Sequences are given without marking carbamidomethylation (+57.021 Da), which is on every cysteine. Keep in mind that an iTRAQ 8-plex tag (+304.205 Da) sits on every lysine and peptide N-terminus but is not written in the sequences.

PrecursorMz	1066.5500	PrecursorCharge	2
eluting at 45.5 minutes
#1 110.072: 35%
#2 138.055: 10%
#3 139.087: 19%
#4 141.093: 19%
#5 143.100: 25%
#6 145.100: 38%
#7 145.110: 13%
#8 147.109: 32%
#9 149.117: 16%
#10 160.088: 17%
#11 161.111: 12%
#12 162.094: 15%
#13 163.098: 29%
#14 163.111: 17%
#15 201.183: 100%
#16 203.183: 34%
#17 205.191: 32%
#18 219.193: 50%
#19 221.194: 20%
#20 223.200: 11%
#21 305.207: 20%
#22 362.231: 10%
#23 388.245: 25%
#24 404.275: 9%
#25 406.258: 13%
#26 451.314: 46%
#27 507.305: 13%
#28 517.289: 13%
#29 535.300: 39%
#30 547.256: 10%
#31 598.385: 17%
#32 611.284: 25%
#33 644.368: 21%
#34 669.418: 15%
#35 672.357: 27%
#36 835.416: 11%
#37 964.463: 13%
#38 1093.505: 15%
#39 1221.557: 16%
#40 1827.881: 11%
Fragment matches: 451.314 y1; 535.300 b2; 110.072 H immonium; 672.357 b3; 611.284 b7 2+; 644.368 a3; 598.385 y2; 1221.557 b7; 1093.505 b6; 669.418 y3; 517.289 b2-H2O; 964.463 b5; 406.258 b1; 507.305 a2; 835.416 b4; 547.256 b6 2+
Rank 1: TEHYEEQIEAFK
Confidence in the match: 0.99
Formula: C82[13C]14H146N22[15N]2O30 | Theoretical neutral mass: 2131.1047 Da | Share of listed intensity explained: 36% | Bond coverage: 10 of 11 | Source protein: Complement component C9 (C9, P02748) | Position in protein: 214-225 | Observed mass: 2131.085 Da | Residues whose order the peaks leave open: I8-E9

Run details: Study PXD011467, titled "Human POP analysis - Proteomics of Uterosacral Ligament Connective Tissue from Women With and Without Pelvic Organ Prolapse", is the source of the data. Sample species: Homo sapiens. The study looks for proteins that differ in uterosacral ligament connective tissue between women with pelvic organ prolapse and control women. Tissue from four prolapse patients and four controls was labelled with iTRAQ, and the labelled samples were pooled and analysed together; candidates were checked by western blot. Experimental condition: material: uterosacral ligament connective tissue. For digestion, trypsin was used. MS used: Q Exactive.